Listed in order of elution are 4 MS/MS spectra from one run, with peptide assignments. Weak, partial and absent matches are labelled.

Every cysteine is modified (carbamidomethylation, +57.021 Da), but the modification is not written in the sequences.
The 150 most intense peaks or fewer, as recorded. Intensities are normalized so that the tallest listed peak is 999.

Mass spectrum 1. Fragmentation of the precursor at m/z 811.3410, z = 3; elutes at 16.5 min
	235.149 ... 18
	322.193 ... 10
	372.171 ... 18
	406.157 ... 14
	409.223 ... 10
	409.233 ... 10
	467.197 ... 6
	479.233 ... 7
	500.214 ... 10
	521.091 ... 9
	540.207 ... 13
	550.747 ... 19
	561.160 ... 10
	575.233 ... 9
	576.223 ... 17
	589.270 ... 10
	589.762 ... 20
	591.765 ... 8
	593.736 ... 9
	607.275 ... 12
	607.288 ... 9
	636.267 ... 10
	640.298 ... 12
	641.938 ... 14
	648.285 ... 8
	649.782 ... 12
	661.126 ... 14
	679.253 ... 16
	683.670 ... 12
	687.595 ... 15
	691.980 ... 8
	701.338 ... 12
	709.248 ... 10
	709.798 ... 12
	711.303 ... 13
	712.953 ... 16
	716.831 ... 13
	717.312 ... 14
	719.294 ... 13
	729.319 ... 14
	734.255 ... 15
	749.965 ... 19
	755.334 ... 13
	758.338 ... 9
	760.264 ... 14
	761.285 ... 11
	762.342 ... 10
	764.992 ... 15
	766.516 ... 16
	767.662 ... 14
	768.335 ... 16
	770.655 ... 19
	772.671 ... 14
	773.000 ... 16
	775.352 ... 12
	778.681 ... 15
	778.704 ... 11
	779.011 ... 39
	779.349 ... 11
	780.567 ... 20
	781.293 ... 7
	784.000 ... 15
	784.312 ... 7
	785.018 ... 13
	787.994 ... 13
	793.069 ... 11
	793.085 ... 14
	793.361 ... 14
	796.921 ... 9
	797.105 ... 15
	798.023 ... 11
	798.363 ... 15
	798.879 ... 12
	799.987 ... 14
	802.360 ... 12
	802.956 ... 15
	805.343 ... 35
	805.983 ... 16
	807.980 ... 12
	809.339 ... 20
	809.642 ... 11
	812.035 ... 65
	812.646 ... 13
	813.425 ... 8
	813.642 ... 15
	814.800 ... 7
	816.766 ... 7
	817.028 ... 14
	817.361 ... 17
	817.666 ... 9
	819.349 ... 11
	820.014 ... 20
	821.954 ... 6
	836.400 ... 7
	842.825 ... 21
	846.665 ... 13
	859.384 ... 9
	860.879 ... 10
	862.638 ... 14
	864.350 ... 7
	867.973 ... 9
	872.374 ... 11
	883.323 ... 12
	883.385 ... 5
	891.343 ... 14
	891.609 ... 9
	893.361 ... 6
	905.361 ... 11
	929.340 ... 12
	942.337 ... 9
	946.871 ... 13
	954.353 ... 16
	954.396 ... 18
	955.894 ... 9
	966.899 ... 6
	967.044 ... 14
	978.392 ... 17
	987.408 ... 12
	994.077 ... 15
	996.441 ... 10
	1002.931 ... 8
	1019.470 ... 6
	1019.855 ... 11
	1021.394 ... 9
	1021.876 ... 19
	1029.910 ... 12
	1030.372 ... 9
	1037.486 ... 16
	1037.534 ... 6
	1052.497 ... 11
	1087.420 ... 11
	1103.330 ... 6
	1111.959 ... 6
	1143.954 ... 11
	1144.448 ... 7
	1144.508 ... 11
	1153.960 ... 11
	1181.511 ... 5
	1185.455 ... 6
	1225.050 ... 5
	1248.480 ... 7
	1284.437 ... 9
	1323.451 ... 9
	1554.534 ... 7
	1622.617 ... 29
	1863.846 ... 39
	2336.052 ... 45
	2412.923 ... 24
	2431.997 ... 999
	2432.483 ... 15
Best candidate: ALHSNQANAELT(+79.97)DDEHENESK
How sure: 0.90
Next best: -
Mass error: +3.6 ppm
Organism: Homo sapiens
Order not fixed by the main ion series: A1-L2, N5-Q6, A7-N8, A9-D13, H16-E17, N18-K21
Fragment annotation: 322.193 (b3), 372.171 (y6++), 409.223 (b4), 649.782 (y11-H3PO4++), 749.965 (y19+++), 778.681 (parent-H3PO4+++), 779.011 (parent-H3PO4+++ isotope), 779.349 (parent-H3PO4+++ 2nd isotope), 805.343 (parent-H2O+++), 836.400 (b8), 872.374 (y7), 891.343 (y15++), 905.361 (b16-NH3++), 946.871 (y16-NH3++), 978.392 (b17++), 987.408 (y8), 1019.470 (b10-NH3), 1185.455 (y10-H3PO4), 2431.997 (parent)

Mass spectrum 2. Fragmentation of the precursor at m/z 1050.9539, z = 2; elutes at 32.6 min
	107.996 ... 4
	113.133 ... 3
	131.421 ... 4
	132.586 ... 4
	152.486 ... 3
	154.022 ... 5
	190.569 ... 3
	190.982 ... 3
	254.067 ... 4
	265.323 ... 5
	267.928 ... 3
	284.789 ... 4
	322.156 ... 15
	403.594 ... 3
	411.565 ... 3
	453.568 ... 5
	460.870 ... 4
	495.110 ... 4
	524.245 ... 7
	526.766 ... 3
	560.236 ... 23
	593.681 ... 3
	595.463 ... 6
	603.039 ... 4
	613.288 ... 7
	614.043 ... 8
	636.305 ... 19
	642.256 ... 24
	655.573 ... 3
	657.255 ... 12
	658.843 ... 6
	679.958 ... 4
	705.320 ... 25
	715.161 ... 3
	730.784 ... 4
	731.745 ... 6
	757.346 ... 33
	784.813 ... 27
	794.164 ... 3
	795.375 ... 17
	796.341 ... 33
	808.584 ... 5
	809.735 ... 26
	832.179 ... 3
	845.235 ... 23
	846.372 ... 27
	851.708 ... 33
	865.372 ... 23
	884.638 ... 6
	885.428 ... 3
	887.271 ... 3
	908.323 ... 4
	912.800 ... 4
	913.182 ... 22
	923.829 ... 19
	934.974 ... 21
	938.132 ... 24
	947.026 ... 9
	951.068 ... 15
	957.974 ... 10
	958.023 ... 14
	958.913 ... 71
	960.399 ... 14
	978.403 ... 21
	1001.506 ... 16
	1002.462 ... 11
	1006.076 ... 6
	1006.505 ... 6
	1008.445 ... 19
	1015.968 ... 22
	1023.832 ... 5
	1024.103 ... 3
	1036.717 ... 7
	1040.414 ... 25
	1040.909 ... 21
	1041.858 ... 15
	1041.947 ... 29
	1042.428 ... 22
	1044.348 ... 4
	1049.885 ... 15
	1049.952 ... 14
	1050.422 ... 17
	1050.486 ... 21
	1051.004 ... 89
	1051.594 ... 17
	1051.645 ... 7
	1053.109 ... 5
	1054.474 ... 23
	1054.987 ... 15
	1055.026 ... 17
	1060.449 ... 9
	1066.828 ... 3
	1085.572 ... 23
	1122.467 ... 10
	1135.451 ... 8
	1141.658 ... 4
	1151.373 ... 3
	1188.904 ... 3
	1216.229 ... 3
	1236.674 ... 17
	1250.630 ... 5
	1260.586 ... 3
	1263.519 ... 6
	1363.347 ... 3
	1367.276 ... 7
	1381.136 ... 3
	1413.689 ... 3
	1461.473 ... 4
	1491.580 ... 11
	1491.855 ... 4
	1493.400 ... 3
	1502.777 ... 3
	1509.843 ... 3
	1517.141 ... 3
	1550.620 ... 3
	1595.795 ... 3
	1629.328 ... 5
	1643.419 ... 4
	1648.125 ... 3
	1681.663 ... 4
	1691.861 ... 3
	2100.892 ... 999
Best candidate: SPHISNCSVASDY(+79.97)LDLDK
How sure: 0.35
Next best: SPHISNCS(+79.97)VASDYLDLDK, probability 0.25; SPHISNCSVAS(+79.97)DYLDLDK, probability 0.25
Localization is not certain.
Organism: Homo sapiens
Fragment annotation (top candidate): 322.156 (b3), 560.236 (y9++), 636.305 (b6), 796.341 (b7), 846.372 (y6), 865.372 (b8-H2O), 958.913 (y16++), 1041.947 (parent-H2O++), 1042.428 (parent-NH3++), 2100.892 (parent)

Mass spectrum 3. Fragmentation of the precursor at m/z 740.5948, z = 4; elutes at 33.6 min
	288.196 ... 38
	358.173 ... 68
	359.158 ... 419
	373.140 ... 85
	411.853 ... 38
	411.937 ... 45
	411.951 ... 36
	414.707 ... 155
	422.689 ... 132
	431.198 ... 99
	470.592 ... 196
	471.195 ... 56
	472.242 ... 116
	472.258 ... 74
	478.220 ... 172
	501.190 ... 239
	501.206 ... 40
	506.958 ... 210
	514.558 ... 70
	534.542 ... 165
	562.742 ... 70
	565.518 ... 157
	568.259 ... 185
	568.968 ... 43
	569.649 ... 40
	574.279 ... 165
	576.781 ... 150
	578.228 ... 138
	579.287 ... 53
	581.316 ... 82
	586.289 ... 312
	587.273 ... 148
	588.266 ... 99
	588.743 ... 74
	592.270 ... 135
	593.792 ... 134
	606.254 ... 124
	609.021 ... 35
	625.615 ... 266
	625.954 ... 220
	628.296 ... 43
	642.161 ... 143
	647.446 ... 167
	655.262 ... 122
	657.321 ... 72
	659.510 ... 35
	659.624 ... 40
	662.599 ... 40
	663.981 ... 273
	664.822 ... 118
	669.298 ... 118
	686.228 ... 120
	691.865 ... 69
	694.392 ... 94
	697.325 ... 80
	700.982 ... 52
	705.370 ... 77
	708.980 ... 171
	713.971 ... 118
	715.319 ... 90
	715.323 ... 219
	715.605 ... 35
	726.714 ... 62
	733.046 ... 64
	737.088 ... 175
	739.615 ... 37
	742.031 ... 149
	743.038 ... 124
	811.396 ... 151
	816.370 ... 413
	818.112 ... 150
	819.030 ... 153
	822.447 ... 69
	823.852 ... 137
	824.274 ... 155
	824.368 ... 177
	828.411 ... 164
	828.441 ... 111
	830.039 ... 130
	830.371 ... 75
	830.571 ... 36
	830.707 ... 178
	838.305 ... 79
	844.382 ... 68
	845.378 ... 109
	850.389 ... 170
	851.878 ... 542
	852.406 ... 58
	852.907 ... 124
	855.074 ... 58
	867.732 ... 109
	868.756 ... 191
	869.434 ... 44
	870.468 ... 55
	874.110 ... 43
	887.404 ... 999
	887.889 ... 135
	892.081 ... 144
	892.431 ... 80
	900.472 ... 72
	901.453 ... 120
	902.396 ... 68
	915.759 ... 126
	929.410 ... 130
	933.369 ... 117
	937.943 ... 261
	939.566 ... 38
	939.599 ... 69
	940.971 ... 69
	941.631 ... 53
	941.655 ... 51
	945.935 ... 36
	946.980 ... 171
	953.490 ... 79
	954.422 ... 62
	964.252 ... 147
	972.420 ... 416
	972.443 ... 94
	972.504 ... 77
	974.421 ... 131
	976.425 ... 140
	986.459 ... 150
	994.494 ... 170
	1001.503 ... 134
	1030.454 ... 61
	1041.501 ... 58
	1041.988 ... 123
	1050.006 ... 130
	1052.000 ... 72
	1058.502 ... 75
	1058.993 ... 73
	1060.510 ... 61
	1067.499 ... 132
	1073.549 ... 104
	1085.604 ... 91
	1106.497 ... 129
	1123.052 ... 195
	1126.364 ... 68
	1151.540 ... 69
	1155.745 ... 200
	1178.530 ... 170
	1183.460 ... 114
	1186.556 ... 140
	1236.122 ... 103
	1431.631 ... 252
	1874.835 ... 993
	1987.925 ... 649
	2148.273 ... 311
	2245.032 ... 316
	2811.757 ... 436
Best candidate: SEAALDQEQITAAY(+79.97)SVEHNQLEAHPK
How sure: 0.90
Next best: -
Mass error: +3.5 ppm
Organism: Homo sapiens
Order not fixed by the main ion series: S1-A4, Y14-E17, H18-N19, E22-K26
Fragment annotation: 359.158 (b4), 472.242 (b5), 568.259 (y14+++), 581.316 (y5), 587.273 (b6), 625.615 (y16+++), 625.954 (y16+++ isotope), 694.392 (y6), 697.325 (b7-H2O), 715.323 (b7), 816.370 (y13++), 822.447 (y7), 830.039 (y21+++), 830.371 (y21+++ isotope), 830.707 (y21+++ 2nd isotope), 844.382 (b8), 851.878 (y14++), 867.732 (y22+++), 887.404 (y15++), 929.410 (y16-NH3++), 937.943 (y16++), 954.422 (b9-H2O), 972.420 (b9), 1058.502 (y18++), 1067.499 (b10-H2O), 1073.549 (y9), 1178.530 (y20-NH3++), 1186.556 (b11), 1874.835 (y16), 1987.925 (y17), 2245.032 (y19)

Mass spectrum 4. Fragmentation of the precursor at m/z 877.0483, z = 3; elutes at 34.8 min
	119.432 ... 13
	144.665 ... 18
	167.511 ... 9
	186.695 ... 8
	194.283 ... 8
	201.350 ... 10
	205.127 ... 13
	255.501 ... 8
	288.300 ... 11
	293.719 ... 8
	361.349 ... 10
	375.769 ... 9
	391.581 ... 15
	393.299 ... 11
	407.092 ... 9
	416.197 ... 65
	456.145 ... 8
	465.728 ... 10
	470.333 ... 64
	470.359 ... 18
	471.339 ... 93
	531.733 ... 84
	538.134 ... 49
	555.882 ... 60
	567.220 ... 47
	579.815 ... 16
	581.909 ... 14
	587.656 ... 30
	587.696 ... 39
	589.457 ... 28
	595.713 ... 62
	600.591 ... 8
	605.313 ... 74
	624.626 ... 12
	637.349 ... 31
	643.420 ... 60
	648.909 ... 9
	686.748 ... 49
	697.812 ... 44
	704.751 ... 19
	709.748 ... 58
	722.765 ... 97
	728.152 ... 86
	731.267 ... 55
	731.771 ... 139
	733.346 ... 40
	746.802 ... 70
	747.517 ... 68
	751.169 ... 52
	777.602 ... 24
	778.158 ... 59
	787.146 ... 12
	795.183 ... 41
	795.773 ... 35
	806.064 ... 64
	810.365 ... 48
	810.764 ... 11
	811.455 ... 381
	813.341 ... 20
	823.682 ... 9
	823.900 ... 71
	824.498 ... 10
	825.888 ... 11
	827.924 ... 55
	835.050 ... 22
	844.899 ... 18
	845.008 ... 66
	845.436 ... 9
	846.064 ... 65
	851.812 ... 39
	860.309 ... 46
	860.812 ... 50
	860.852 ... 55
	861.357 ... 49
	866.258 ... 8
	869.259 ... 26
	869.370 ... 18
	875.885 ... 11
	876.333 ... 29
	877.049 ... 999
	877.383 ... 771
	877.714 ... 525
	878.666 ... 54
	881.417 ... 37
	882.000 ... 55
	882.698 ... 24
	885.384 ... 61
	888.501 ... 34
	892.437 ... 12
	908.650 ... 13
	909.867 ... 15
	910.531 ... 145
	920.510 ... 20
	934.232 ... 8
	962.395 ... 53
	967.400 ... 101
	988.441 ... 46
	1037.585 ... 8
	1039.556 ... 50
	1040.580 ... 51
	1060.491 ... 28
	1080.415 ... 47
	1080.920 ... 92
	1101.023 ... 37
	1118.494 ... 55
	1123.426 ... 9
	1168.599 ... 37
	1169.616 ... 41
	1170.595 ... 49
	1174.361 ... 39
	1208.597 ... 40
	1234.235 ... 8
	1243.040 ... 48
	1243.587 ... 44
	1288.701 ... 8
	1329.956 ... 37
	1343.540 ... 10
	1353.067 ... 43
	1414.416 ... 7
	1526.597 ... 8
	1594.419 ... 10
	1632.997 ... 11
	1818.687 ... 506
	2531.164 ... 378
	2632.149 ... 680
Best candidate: KVS(+79.97)GDSSHTET(+79.97)TAEEVPEDPLLK
How sure: 0.35
Next best: KVS(+79.97)GDSSHTETT(+79.97)AEEVPEDPLLK, probability 0.30
Localization is not certain.
Fragment annotation (top candidate): 470.333 (y4), 567.220 (b5), 686.748 (b12-H2O++), 722.765 (b13-NH3++), 731.267 (b13++), 746.802 (b14-H3PO4++), 795.773 (b14++), 811.455 (y7), 825.888 (y14++), 851.812 (b15-NH3++), 860.309 (b15++), 860.812 (b15++ isotope), 860.852 (b16-H3PO4++), 861.357 (b16-H3PO4++ isotope), 877.049 (parent+++), 877.383 (parent+++ isotope), 877.714 (parent+++ 2nd isotope), 881.417 (b9-H3PO4), 910.531 (y8), 988.441 (y17++), 1039.556 (y9), 1080.415 (b19++), 1080.920 (b19++ isotope), 1168.599 (y10), 1818.687 (b16)

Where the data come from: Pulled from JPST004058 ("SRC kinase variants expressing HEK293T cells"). Sampled organism(s): Homo sapiens. Recorded for this sample: strain: HEK293T; material: cell lysate; extract: TiO2 phosphopeptide enrichment. Protein cleavage by trypsin.